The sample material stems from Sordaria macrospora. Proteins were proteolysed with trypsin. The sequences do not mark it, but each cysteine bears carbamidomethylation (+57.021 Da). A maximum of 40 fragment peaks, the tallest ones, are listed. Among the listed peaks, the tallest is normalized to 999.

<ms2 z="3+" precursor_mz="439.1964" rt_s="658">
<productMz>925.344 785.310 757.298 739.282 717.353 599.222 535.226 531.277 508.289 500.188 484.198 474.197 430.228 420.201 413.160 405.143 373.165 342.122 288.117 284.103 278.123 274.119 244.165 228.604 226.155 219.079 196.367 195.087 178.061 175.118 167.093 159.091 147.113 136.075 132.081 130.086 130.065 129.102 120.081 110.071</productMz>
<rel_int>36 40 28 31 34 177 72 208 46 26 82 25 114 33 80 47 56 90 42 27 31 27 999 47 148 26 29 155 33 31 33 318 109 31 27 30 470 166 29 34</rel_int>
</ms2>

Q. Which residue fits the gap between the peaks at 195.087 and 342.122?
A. Delta = 147.035; match: methionine (M) with oxidation (residue mass 147.035).

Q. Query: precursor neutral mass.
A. Using (m/z − 1.00728) × 3, the mass is 1314.567 Da.

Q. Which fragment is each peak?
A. 147.11 y1 +K, 244.17 y2 +P, 430.23 y4 +AD, 531.28 y5 +T, 717.35 y6 +W, 195.09 b2 +GH, 342.12 b3 +M(+15.99), 413.16 b4 +A, 484.20 b5 +A, 599.22 b6 +D, 785.31 b7 +W, 129.10 y1-18, 130.09 y1-17, 226.16 y2-18, 278.12 b3-64, 420.20 b5-64, 535.23 b6-64, 167.09 a2, 219.08 int M(+15.99)A, 288.12 int TAD, 405.14 int M(+15.99)AAD, 474.20 int ADWT, 110.07 imm(H), 159.09 imm(W)

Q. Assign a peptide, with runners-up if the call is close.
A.
#1 GHM(+15.99)AADWTADPK (prob. 99%)